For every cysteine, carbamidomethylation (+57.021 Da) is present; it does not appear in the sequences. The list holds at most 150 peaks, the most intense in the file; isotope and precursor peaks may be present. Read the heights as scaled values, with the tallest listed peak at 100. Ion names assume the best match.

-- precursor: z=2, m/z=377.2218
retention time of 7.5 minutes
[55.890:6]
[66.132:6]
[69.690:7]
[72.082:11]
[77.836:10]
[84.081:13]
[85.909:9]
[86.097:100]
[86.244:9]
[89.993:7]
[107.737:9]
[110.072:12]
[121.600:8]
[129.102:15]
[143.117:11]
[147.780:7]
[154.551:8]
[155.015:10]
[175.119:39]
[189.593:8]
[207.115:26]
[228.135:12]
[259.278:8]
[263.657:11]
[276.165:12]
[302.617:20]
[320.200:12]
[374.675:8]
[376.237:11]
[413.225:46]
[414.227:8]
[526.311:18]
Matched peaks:
- y1, 175.119
- y2, 276.165
- y3, 413.225
- y4, 526.311
- y4++, 263.657
- y5++, 320.200
- b3, 228.135
- imm. L/I, 86.097
- imm. H, 110.072
- y3 isotope, 414.227
Assignment: GGLIHTR
Reliability: almost certain
Formula: C32H56N12O9
Precursor mass error: -0.4 ppm
Matched intensity: 54%
Bonds covered: 5 of 6
Protein match: D-lactate dehydrogenase (ASPBRDRAFT_39709, A0A1L9US50)
Protein positions: 239-245
Protein's organism: Aspergillus brasiliensis
Observed mass: 752.429 Da
Order not fixed by the main ion series: none

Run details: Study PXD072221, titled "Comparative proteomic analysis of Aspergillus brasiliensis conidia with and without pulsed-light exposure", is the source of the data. Organism of origin: Aspergillus brasiliensis CBS 101740. The sample: strain: CBS 101740; material: conidia; treatment: pulsed light; dose: 1.24 J/cm2. The sample was digested using trypsin. Instrument of acquisition: Q Exactive HF.